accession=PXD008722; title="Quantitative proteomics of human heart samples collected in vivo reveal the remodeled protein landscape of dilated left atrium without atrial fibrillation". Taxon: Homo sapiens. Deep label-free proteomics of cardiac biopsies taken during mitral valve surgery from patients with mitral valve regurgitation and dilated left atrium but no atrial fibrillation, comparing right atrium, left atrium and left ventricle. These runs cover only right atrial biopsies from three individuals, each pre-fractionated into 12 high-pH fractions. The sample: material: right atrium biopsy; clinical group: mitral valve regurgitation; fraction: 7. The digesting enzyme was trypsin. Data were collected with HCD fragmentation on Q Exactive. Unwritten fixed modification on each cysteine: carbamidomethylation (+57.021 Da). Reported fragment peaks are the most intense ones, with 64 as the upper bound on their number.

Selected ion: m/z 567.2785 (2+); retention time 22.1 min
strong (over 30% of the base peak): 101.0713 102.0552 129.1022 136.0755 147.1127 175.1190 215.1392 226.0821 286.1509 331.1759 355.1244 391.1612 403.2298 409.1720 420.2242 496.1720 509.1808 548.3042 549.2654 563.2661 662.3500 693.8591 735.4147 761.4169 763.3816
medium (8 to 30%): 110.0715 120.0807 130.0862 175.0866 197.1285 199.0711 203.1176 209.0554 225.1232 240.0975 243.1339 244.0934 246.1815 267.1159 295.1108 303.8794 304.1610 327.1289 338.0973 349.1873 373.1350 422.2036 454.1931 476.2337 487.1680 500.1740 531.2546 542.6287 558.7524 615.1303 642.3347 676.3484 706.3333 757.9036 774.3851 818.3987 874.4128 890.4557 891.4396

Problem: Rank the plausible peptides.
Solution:
#1 ENEVLEAW[Oxidation]K (prob. 90%)

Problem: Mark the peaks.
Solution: 147.1127 -> y1, 349.1873 -> y2, 420.2242 -> y3, 549.2654 -> y4, 662.3500 -> y5, 761.4169 -> y6, 890.4557 -> y7, 244.0934 -> b2, 373.1350 -> b3, 129.1022 -> y1-H2O, 130.0862 -> y1-NH3, 331.1759 -> y2-H2O, 531.2546 -> y4-H2O, 226.0821 -> b2-H2O, 355.1244 -> b3-H2O, 454.1931 -> b4-H2O, 102.0552 -> a1

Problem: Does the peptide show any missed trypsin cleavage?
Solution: No missed cleavages.

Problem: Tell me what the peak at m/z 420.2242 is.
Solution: The ion observed at m/z 420.2242 is y3. It represents the last 3 residues (AWK), charge 1+.

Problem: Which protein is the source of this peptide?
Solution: Spectrin beta chain, non-erythrocytic 1 (SPTBN1, Q01082), residues 1886 to 1894.

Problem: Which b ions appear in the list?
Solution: b2 and b3.